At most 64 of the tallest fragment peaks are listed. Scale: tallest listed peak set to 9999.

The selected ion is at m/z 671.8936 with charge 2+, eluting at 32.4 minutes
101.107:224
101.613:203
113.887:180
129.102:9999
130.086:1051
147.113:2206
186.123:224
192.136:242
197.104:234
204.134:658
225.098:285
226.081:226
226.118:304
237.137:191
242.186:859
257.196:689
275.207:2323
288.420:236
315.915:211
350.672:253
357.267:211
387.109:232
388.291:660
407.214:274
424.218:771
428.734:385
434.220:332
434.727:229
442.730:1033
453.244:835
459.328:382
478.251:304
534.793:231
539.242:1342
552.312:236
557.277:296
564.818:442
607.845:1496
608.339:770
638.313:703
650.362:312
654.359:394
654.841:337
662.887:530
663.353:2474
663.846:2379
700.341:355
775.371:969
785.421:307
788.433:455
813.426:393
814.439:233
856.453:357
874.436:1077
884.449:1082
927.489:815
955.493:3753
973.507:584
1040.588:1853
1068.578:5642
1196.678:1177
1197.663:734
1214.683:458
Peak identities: 147.113 y1 +K; 275.207 y2 +K; 388.291 y3 +L; 459.328 y4 +A; 700.341 b6; 350.672 b6^2; 813.426 b7 +L; 407.214 b7^2; 884.449 b8 +A; 442.730 b8^2; 955.493 b9 +A; 478.251 b9^2; 1068.578 b10 +L; 534.793 b10^2; 1196.678 b11 +K; 129.102 y1-H2O; 130.086 y1-NH3; 257.196 y2-H2O; 434.220 b8-NH3^2; 785.421 a7; 1040.588 a10; 662.887 prec-H2O^2; 101.107 Imm-K
Ranking:
* AQSREQLAALKK (99%)
Chemical formula: C57H103N19O18
Monoisotopic mass: 1341.7728 Da
Error: -0.1 ppm
Intensity explained: 60%
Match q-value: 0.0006
From protein: ATPase inhibitor, mitochondrial (ATP5IF1, Q9UII2)
Protein positions: 61-72
Taxon: Homo sapiens

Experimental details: Organisms in this study: Homo sapiens and Mus musculus. The digestion used trypsin. Instrument used: Q Exactive.